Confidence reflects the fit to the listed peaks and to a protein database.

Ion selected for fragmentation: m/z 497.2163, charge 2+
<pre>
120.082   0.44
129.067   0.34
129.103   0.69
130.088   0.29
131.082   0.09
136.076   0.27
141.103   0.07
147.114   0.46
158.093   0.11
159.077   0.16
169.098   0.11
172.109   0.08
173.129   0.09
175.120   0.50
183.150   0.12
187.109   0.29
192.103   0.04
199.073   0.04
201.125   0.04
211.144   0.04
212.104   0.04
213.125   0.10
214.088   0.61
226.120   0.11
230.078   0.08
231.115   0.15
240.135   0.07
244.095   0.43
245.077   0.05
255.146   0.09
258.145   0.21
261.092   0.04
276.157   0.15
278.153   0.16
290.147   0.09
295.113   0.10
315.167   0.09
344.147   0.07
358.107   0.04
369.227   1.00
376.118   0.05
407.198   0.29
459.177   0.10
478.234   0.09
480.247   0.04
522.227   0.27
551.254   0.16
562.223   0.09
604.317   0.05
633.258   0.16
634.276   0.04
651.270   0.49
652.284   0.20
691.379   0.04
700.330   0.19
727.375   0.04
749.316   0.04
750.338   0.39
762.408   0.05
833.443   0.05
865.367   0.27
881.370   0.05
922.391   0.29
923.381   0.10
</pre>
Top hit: AGDVEDMEK
ID confidence: 99%
Mass error: +6.0 ppm
Share of listed intensity explained: 43%
Cleavages seen: 8 of 8
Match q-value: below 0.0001
Order taken from the database: none
Ion assignments: [(129.067, "b2"), (129.103, "y1-H2O"), (130.088, "y1-NH3"), (147.114, "y1"), (244.095, "b3"), (258.145, "y2-H2O"), (276.157, "y2"), (344.147, "internal DVE"), (358.107, "internal EDM-H2O"), (376.118, "internal EDM"), (407.198, "y3"), (459.177, "internal DVED"), (522.227, "y4"), (633.258, "y5-H2O"), (651.270, "y5"), (750.338, "y6"), (865.367, "y7"), (922.391, "y8")]

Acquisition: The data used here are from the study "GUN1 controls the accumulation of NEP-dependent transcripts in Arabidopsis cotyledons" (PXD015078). Sample: Arabidopsis thaliana. Experimental condition: strain: Col-0; genotype: wild type; material: seedlings (cotyledons); treatment: lincomycin; time: 6 days after sowing; extract: soluble protein fraction. Peptides were generated by digestion with trypsin. The mass spectrometer used for acquisition was Q Exactive.